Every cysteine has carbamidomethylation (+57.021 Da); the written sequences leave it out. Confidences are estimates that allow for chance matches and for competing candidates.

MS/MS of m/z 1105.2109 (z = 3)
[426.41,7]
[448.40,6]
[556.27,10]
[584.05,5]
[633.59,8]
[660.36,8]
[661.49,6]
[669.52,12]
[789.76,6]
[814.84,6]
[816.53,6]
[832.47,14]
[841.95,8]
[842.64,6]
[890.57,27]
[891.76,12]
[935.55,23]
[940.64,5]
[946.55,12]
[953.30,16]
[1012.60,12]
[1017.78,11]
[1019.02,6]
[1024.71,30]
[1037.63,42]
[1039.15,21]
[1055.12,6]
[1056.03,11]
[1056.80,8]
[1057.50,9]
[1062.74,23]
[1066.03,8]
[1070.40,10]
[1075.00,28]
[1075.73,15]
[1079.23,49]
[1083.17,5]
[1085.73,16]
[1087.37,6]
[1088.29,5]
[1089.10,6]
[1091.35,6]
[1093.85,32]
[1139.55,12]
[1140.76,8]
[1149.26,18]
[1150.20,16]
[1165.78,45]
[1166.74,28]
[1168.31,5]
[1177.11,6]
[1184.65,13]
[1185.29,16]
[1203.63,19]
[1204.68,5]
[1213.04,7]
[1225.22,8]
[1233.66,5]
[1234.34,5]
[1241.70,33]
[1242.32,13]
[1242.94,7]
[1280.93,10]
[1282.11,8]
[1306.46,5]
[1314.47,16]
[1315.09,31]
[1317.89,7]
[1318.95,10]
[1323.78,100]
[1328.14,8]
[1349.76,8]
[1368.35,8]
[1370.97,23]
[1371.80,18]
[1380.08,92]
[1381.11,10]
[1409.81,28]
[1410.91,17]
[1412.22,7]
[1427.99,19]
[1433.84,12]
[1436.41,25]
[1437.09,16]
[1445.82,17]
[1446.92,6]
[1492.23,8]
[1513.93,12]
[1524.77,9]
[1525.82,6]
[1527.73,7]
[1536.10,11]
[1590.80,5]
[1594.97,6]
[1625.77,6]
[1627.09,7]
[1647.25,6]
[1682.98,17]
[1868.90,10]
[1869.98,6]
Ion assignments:
448.40,y3 +CLR
660.36,y5 +VL
890.57,y7 +TE
1037.63,y8 +F
1165.78,y9 +K
1409.81,y11 +ED
1524.77,y12 +D
1625.77,y13 +T
1682.98,y14 +G
841.95,y14 2+
1868.90,y15 +W
1056.03,y17 2+ +NK
1149.26,y19 2+ +GE
1184.65,y20 2+ +A
1241.70,y21 2+ +N
1380.08,y23 2+ +LY
1436.41,y24 2+ +I
1536.10,y26 2+ +AQ
1062.74,y27 3+ +D
669.52,b6
832.47,b7 +Y
946.55,b8 +N
1445.82,b13
816.53,b14 2+ +W
953.30,b17 2+ +GTD
1017.78,b18 2+ +E
1075.00,b19 2+ +D
1433.84,b25 2+
1513.93,b26 2+ +C
1370.97,y23-H2O 2+
1066.03,b19-H2O 2+
1318.95,b23-H2O 2+
1368.35,b24-H2O 2+
1203.63,b11 or b21-H2O 2+
891.76,y7 isotope
1166.74,y9 isotope
1410.91,y11 isotope
1446.92,b13 isotope
1525.82,y12 isotope
1869.98,y15 isotope
Plausible peptides:
  KDAQILYNAGENKWGTDEDKFTEVLCLR	99%
Elemental formula: C145H225N39O48S
Matched intensity: 49%
Bonds covered: 21 of 27
Protein's organism: Mus musculus
Measured neutral mass: 3312.611 Da
Stretches of unproven order: A3-Q4, G10-E11, N12-K13, T22-E23, V24-L25, L27-R28

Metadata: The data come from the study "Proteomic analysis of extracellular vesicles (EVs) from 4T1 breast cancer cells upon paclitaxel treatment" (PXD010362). The sample was sourced from Mus musculus. Data acquired on LTQ Orbitrap Elite. MS2 resolution: low (0.5 m/z tolerance).